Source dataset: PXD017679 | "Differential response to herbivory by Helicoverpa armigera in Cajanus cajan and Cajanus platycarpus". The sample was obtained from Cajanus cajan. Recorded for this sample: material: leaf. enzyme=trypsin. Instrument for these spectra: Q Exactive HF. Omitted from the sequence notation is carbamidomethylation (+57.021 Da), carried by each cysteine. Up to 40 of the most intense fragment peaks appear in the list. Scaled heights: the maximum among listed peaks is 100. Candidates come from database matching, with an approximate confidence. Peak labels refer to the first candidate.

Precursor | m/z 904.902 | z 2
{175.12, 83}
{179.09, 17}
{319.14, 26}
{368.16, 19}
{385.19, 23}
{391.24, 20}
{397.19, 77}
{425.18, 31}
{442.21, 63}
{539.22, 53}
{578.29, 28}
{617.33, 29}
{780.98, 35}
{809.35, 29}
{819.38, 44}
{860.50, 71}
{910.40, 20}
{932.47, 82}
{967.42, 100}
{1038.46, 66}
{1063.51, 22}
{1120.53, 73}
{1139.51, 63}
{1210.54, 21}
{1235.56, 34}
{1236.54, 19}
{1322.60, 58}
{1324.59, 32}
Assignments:
ion	m/z
y(1)	175.12
y(5)	617.33
y(7)	819.38
y(8)	932.47
y(9)	1063.51
y(10)	1120.53
y(11)	1235.56
y(12)	1322.60
Sequence: GSVDQSDGMLSDDVVER
Estimated probability: 0.99
Elemental formula: C71H117N21O32S; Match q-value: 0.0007; Source protein: Ferredoxin-1 (KK1_016301, A0A151T424); Position in protein: 95-111; Taxon: Cajanus cajan